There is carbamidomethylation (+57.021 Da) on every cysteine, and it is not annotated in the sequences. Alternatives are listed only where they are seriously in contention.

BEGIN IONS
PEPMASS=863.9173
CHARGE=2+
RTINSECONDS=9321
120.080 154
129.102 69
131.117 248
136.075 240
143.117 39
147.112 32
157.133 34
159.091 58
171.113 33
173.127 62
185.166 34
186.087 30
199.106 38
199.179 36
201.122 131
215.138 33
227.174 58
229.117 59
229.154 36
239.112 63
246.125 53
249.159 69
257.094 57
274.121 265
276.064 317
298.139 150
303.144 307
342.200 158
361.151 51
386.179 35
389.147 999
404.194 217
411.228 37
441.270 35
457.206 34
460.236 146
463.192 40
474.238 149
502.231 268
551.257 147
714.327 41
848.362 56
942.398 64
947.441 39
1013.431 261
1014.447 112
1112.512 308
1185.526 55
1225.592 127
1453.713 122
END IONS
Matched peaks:
120.08 imm F
136.08 imm Y
143.12 internal VA-CO
171.11 internal VA
186.09 internal AN
199.18 internal LL-CO
201.12 internal DL-CO
227.17 internal LL
229.12 internal DL
239.11 internal TH
246.13 a2
274.12 b2
276.06 internal CD
303.14 y2
342.20 internal DLL
361.15 a3
386.18 y3-H2O
389.15 b3
404.19 y3
441.27 internal DLLV
463.19 y7-NH3(2+)
474.24 a4
502.23 b4
551.26 y4
714.33 y5
942.40 y7
1013.43 y8
1112.51 y9
1225.59 y10
1453.71 y12
Match: LCDLLVANNYFTHF, very high
PTMs: only the fixed ones
Chemical formula: C80H115N19O22S
Calculated mass: 1725.8185 Da
Error: +0.9 ppm
Backbone bonds with an ion: 10 of 13
Precursor neutral mass: 1725.820 Da
Specificity: one end was not made by the enzyme

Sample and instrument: The peptides come from proteins digested with trypsin. The mass spectrometer was Q Exactive Plus.